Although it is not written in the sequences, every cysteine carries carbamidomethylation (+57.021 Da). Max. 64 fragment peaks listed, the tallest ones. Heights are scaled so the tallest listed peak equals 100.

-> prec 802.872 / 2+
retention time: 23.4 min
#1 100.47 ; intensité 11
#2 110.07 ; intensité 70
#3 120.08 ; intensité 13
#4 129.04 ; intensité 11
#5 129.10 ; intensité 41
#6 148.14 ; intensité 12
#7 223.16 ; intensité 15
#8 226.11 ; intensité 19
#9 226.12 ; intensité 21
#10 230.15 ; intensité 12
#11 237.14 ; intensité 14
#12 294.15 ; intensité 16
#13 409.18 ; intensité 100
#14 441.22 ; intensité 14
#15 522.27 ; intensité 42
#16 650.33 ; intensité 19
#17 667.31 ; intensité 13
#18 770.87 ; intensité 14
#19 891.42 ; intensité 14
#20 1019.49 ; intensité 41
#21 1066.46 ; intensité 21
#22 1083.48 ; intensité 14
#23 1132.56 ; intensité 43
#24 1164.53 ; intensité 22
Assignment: [+43.0058]-EVHIQAENAEFM[+15.9949]K (90%)
Modifications: carbamylation on the N-terminus and oxidation on M12
Elemental formula: C68H105N19O24S
Monoisotopic mass: 1603.7301 Da
Share of listed intensity explained: 79%
Bonds covered: 6 of 12
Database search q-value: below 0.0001
Source protein: Heme oxygenase 1 (Hmox1, P14901)
Protein positions: 23-35
Taxon: Mus musculus
Residues whose order the peaks leave open: E1-V2, A6-E10, M12-K13
Fragment annotation:
#1 100.47 ; intensité 11 "unknown"
#2 110.07 ; intensité 70 "immonium H"
#3 120.08 ; intensité 13 "immonium F"
#4 129.04 ; intensité 11 "unknown"
#5 129.10 ; intensité 41 "y1-H2O"
#6 148.14 ; intensité 12 "unknown"
#7 223.16 ; intensité 15 "unknown"
#8 226.11 ; intensité 19 "unknown"
#9 226.12 ; intensité 21 "unknown"
#10 230.15 ; intensité 12 "y2-CH4SO"
#11 237.14 ; intensité 14 "int. VH"
#12 294.15 ; intensité 16 "y2"
#13 409.18 ; intensité 100 "b3"
#14 441.22 ; intensité 14 "y3"
#15 522.27 ; intensité 42 "b4"
#16 650.33 ; intensité 19 "b5"
#17 667.31 ; intensité 13 "y11++"
#18 770.87 ; intensité 14 "parent-CH4SO++"
#19 891.42 ; intensité 14 "y8-CH4SO"
#20 1019.49 ; intensité 41 "unknown"
#21 1066.46 ; intensité 21 "y9-NH3"
#22 1083.48 ; intensité 14 "y9"
#23 1132.56 ; intensité 43 "y10-CH4SO"
#24 1164.53 ; intensité 22 "b10"

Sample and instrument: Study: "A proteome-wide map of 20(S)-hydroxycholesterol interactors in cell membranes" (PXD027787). Sample: Mus musculus. A biotinylated, photoreactive chemoproteomics probe mimicking the osteogenic oxysterol 20(S)-hydroxycholesterol was used to map its protein interactors in membranes of living mouse fibroblasts. Probe pulldowns with competition by 20(S)-hydroxycholesterol and related sterols were quantified by TMT multiplexing or label-free analysis. Protease for the digest: trypsin. For these spectra the fragmentation method was HCD.